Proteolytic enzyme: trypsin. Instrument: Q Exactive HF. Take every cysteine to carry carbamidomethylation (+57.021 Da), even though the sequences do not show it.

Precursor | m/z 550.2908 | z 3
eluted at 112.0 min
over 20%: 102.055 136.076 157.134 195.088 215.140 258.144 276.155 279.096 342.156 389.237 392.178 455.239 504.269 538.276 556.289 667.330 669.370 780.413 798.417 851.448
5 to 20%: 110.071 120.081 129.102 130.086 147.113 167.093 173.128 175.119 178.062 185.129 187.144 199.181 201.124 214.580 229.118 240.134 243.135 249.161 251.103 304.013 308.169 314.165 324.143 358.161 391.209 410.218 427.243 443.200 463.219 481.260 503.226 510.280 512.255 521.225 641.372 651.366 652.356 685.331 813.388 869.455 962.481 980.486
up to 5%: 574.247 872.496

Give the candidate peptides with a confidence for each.
GHFITLEALYDIEK, firm

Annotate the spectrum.
147.113 (y1); 276.155 (y2); 389.237 (y3); 504.269 (y4); 667.330 (y5); 780.413 (y6); 851.448 (y7); 980.486 (y8); 195.088 (b2); 342.156 (b3); 455.239 (b4); 556.289 (b5); 669.370 (b6); 798.417 (b7); 869.455 (b8); 129.102 (y1-H2O); 130.086 (y1-NH3); 258.144 (y2-H2O); 962.481 (y8-H2O); 324.143 (b3-H2O); 538.276 (b5-H2O); 651.366 (b6-H2O); 167.093 (a2); 314.165 (a3); 427.243 (a4); 641.372 (a6); 157.134 (int AL-CO); 185.129 (int AL); 187.144 (int IT-CO); 201.124 (int DI-CO); 215.140 (int IT); 229.118 (int DI); 243.135 (int LE); 251.103 (int YD-CO); 279.096 (int YD); 358.161 (int DIE); 392.178 (int LYD); 463.219 (int ALYD); 521.225 (int YDIE); 102.055 (imm. E); 110.071 (imm. H); 120.081 (imm. F); 136.076 (imm. Y)

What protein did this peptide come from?
Uncharacterized protein (HCBAA847_0498, A0AAI8ML73), residues 339 to 352.